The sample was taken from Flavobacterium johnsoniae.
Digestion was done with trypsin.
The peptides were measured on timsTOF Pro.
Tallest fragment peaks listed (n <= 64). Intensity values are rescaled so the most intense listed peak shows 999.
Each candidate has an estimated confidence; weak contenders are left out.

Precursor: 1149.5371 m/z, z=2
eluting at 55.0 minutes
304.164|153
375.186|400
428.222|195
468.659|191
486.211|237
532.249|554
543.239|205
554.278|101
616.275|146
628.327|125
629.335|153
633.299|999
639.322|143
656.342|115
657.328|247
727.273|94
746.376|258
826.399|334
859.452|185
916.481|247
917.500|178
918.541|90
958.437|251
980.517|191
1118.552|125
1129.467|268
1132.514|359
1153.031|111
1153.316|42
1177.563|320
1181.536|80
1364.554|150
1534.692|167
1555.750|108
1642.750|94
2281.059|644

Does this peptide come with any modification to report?
Modified: yes (oxidation on M12).

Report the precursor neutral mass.
2297.060 Da; that is (m/z − 1.00728) times 2.

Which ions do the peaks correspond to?
| m/z | ion |
|---|---|
| 304.164 | y_2 |
| 486.211 | b_4 |
| 532.249 | y_4 |
| 543.239 | b_5 |
| 616.275 | y_5-NH3 |
| 633.299 | y_5 |
| 746.376 | y_6 |
| 826.399 | b_8-H2O |
| 859.452 | y_7 |
| 916.481 | y_8 |
| 958.437 | b_9 |
| 1177.563 | y_10 |
| 1364.554 | b_12-H2O |
| 1534.692 | b_14-H2O |
| 1642.750 | y_14 |

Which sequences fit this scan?
EQVEGISTNYNM[+15.9949]GLITNNER, probability 99%